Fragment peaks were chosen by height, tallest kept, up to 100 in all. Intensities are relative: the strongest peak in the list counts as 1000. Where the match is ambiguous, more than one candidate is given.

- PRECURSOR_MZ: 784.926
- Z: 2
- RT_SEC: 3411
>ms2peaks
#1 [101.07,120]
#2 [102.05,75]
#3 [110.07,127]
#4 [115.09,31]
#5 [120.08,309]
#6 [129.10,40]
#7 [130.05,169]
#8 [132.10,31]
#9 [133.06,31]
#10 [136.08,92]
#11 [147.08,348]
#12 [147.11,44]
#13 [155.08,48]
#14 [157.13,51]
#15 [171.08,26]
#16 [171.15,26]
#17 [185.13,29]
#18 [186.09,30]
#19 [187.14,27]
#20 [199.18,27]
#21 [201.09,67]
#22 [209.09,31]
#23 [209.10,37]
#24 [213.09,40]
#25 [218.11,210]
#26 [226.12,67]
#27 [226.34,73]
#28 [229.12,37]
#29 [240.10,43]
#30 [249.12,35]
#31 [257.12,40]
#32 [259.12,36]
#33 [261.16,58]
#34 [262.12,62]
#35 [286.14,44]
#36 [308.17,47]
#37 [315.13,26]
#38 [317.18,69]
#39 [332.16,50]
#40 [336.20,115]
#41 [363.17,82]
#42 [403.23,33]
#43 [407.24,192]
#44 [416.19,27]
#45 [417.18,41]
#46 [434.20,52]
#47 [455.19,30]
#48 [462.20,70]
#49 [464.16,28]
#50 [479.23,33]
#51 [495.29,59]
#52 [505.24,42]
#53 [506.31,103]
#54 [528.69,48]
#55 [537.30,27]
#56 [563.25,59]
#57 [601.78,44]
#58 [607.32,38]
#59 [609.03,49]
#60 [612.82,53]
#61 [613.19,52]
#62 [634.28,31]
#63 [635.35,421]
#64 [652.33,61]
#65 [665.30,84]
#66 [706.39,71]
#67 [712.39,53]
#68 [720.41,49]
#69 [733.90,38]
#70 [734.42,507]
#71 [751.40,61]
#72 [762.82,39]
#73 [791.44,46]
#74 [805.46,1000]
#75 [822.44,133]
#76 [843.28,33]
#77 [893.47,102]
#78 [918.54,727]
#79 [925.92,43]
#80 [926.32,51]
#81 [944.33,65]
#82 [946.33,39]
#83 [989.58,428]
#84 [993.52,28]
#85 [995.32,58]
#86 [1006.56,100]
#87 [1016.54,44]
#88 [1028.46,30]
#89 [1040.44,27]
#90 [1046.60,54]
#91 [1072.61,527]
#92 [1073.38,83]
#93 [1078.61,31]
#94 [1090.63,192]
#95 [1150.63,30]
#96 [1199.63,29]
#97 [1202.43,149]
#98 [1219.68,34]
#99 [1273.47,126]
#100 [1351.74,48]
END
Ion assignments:
147.08: y1+ +Q
218.11: y2+ +A
332.16: y3+ +N
479.23: y4+ +F
336.20: b3+ +VVH
407.24: b4+ +A
506.31: b5+ +V
635.35: b6+ +E
734.42: b7+ +V
805.46: b8+ +A
403.23: b8++
918.54: b9+ +L
989.58: b10+ +A
495.29: b10++
1090.63: b11+ +T
1351.74: b13+ +FN
130.05: y1-NH3+
201.09: y2-NH3+
315.13: y3-NH3+
462.20: y4-NH3+
563.25: y5-NH3+
634.28: y6-NH3+
1072.61: b11-H2O+
1219.68: b12-H2O+
171.15: a2+
157.13: int AL-CO
185.13: int AL
186.09: int NA
209.10: int HA
229.12: int VE
249.12: int TF
262.12: int FN
308.17: int VHA
363.17: int TFN
434.20: int ATFN
101.07: imm Q
102.05: imm E
110.07: imm H
120.08: imm F
Peptide matches:
1) VVHAVEVALATFNAQ, probability 99%
Modified residues: none
Formula: C71H113N19O21
Theoretical neutral mass: 1567.8358 Da
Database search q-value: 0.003
Source protein: Alpha-2-HS-glycoprotein (AHSG, A0A8C6FJI9)
Position in protein: 160-174
Measured neutral mass: 1567.837 Da
Stretches of unproven order: V1-H3

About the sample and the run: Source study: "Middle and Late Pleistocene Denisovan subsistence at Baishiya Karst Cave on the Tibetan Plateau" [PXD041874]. Bone powder (10-30 mg) extracted with ammonium bicarbonate at 65 °C and/or HCl demineralization, trypsin digestion, C18 ZipTip clean-up; EASY-nLC 1200, 77 min gradient, Orbitrap Exploris 480, data-dependent HCD MS/MS. Conditions of this sample: material: bone; setting: modern reference specimen. Protein cleavage by trypsin. Instrument: Orbitrap Exploris 480.